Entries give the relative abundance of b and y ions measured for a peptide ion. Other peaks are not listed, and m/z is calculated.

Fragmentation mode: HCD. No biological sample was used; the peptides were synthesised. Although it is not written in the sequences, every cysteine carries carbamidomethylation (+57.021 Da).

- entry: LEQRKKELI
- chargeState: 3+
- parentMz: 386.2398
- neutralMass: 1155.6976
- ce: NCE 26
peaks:
132.102:140 "y(1)", 243.134:70 "b(2)", 245.186:30 "y(2)", 374.229:40 "y(3)", 392.245:90 "b(6)^2+", 456.767:230 "b(7)^2+", 457.793:320 "y(7)^2+", 513.309:549 "b(8)^2+",
522.314:999 "y(8)^2+", 783.484:50 "b(6)", 912.526:20 "b(7)"

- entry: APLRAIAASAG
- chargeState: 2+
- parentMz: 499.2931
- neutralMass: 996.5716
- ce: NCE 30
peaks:
147.076:689 "y(2)", 169.097:40 "b(2)", 234.108:290 "y(3)", 305.146:50 "y(4)", 311.705:170 "b(6)^2+", 347.224:380 "b(7)^2+", 376.183:40 "y(5)", 382.742:170 "b(8)^2+",
426.259:220 "b(9)^2+", 438.282:70 "b(4)", 461.777:40 "b(10)^2+", 463.775:30 "y(10)^2+", 509.319:80 "b(5)", 622.404:460 "b(6)", 693.441:579 "b(7)", 716.405:20 "y(8)",
764.478:879 "b(8)", 829.489:60 "y(9)", 851.510:999 "b(9)", 922.547:10 "b(10)", 926.542:20 "y(10)"

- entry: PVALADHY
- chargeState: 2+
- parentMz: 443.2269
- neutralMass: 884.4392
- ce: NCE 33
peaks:
182.081:200 "y(1)", 197.128:609 "b(2)", 268.166:320 "b(3)", 319.140:929 "y(2)", 352.690:30 "b(7)^2+", 381.250:50 "b(4)", 434.167:350 "y(3)", 452.287:20 "b(5)",
505.204:330 "y(4)", 567.314:110 "b(6)", 618.288:280 "y(5)", 689.325:999 "y(6)", 788.394:380 "y(7)"

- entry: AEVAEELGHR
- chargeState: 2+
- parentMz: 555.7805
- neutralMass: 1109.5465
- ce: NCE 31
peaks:
175.119:130 "y(1)", 201.087:929 "b(2)", 300.155:390 "b(3)", 312.178:80 "y(2)", 369.199:260 "y(3)", 370.688:40 "y(6)^2+", 371.193:100 "b(4)", 406.206:210 "y(7)^2+",
455.741:500 "y(8)^2+", 482.283:230 "y(4)", 500.235:40 "b(5)", 520.262:110 "y(9)^2+", 611.326:340 "y(5)", 629.278:40 "b(6)", 740.369:589 "y(6)", 799.383:20 "b(8)",
811.406:999 "y(7)", 910.474:490 "y(8)", 936.442:20 "b(9)", 1039.517:10 "y(9)"

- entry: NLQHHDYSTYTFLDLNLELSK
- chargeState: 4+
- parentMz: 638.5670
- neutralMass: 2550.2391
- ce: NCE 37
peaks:
147.113:431 "y(1)", 228.134:823 "b(2)", 234.145:705 "y(2)", 347.229:646 "y(3)", 373.172:215 "b(6)^2+", 454.704:588 "b(7)^2+", 476.271:470 "y(4)", 493.252:98 "b(4)",
498.220:411 "b(8)^2+", 548.744:548 "b(9)^2+", 589.356:529 "y(5)", 630.276:353 "b(10)^2+", 680.799:372 "b(11)^2+", 703.398:999 "y(6)", 745.338:470 "b(6)", 754.334:98 "b(12)^2+",
816.483:450 "y(7)", 868.389:137 "b(14)^2+", 908.401:372 "b(7)", 931.509:842 "y(8)", 995.433:215 "b(8)", 1044.594:196 "y(9)", 1096.481:137 "b(9)", 1259.544:78 "b(10)"

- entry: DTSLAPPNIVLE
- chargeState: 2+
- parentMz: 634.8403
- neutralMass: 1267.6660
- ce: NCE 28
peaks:
148.060:200 "y(1)", 217.082:80 "b(2)", 261.145:450 "y(2)", 304.114:80 "b(3)", 360.213:20 "y(3)", 417.198:150 "b(4)", 488.235:260 "b(5)", 585.288:20 "b(6)",
684.393:50 "y(6)", 781.445:999 "y(7)", 796.384:70 "b(8)", 852.483:80 "y(8)", 909.468:120 "b(9)", 1008.536:120 "b(10)", 1121.620:20 "b(11)"

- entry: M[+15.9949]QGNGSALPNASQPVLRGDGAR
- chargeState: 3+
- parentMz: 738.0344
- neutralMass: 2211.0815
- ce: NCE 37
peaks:
175.119:190 "y(1)", 276.101:160 "b(2)", 303.178:559 "y(3)", 333.123:70 "b(3)", 470.770:50 "y(9)^2+", 475.226:50 "y(5)", 534.799:40 "y(10)^2+", 578.315:50 "y(11)^2+",
613.834:50 "y(12)^2+", 670.855:40 "y(13)^2+", 719.381:999 "y(14)^2+", 775.924:200 "y(15)^2+", 811.442:160 "y(16)^2+", 854.958:80 "y(17)^2+", 883.469:150 "y(18)^2+", 940.490:120 "y(19)^2+",
969.001:210 "y(20)^2+", 1437.756:30 "y(14)"

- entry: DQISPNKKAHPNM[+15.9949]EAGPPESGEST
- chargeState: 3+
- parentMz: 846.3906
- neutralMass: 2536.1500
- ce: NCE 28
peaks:
120.066:110 "y(1)", 207.098:450 "y(2)", 244.093:360 "b(2)", 357.177:100 "b(3)", 393.162:30 "y(4)", 480.194:70 "y(5)", 560.299:80 "b(10)^2+", 706.289:70 "y(7)",
739.364:30 "b(13)^2+", 803.342:150 "y(8)", 803.886:90 "b(14)^2+", 839.404:320 "b(15)^2+", 860.363:60 "y(9)", 867.915:999 "b(16)^2+", 916.441:290 "b(17)^2+", 964.968:50 "b(18)^2+",
1029.489:579 "b(19)^2+", 1073.005:210 "b(20)^2+", 1090.997:40 "y(21)^2+", 1101.516:270 "b(21)^2+", 1119.591:80 "b(10)", 1147.540:40 "y(22)^2+", 1166.037:450 "b(22)^2+"

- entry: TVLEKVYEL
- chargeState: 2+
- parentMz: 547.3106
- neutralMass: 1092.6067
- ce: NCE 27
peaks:
132.102:260 "y(1)", 201.123:649 "b(2)", 447.253:60 "y(7)^2+", 651.371:130 "y(5)", 670.413:80 "b(6)", 780.414:240 "y(6)", 833.477:90 "b(7)", 893.498:999 "y(7)",
962.519:130 "b(8)"

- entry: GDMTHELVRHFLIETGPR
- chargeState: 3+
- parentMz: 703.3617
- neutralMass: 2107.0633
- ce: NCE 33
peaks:
173.056:30 "b(2)", 175.119:140 "y(1)", 272.172:20 "y(2)", 304.096:70 "b(3)", 329.193:50 "y(3)", 405.144:70 "b(4)", 430.241:260 "y(4)", 520.253:80 "b(9)^2+",
535.293:80 "y(9)^2+", 542.203:80 "b(5)", 559.283:170 "y(5)", 588.783:140 "b(10)^2+", 613.344:160 "y(10)^2+", 662.317:140 "b(11)^2+", 671.245:110 "b(6)", 672.367:260 "y(6)",
718.859:130 "b(12)^2+", 719.420:509 "y(12)^2+", 783.941:999 "y(13)^2+", 785.452:330 "y(7)", 839.922:30 "b(14)^2+", 852.471:789 "y(14)^2+", 883.398:30 "b(8)", 902.995:380 "y(15)^2+",
932.520:200 "y(8)", 968.515:110 "y(16)^2+", 1069.579:150 "y(9)"

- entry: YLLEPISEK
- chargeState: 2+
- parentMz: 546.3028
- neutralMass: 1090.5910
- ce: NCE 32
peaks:
147.113:40 "y(1)", 276.155:30 "y(2)", 277.155:480 "b(2)", 287.166:30 "y(5)^2+", 363.187:280 "y(3)", 390.239:50 "b(3)", 476.271:40 "y(4)", 519.281:10 "b(4)",
573.324:999 "y(5)", 702.367:250 "y(6)", 815.451:929 "y(7)", 816.450:170 "b(7)", 928.535:150 "y(8)"

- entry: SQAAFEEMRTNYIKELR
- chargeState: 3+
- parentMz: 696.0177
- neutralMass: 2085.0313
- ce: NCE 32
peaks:
175.119:64 "y(1)", 216.098:584 "b(2)", 287.135:266 "b(3)", 288.203:170 "y(2)", 358.172:53 "b(4)", 417.246:11 "y(3)", 545.341:42 "y(4)", 596.844:21 "y(9)^2+",
658.425:21 "y(5)", 662.364:106 "y(10)^2+", 726.885:106 "y(11)^2+", 791.406:223 "y(12)^2+", 821.488:11 "y(6)", 864.941:446 "y(13)^2+", 900.459:521 "y(14)^2+", 935.978:999 "y(15)^2+",
1036.579:21 "y(8)"

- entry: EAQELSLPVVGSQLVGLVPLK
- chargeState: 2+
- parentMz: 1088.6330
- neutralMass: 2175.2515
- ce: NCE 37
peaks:
147.113:180 "y(1)", 201.087:110 "b(2)", 260.197:120 "y(2)", 329.146:619 "b(3)", 357.250:999 "y(3)", 456.318:210 "y(4)", 458.188:300 "b(4)", 569.402:20 "y(5)",
571.272:80 "b(5)", 626.424:240 "y(6)", 658.304:80 "b(6)", 725.492:110 "y(7)", 771.388:10 "b(7)", 966.635:20 "y(9)", 1053.667:20 "y(10)", 1110.688:80 "y(11)",
1209.757:50 "y(12)", 1308.825:20 "y(13)", 1405.878:270 "y(14)", 1518.962:30 "y(15)", 1605.994:30 "y(16)"

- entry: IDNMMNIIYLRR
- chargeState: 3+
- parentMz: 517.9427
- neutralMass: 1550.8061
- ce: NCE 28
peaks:
175.119:20 "y(1)", 229.118:120 "b(2)", 343.161:40 "b(3)", 474.293:40 "y(7)^2+", 539.813:180 "y(8)^2+", 605.333:130 "y(9)^2+", 662.355:779 "y(10)^2+", 719.868:999 "y(11)^2+"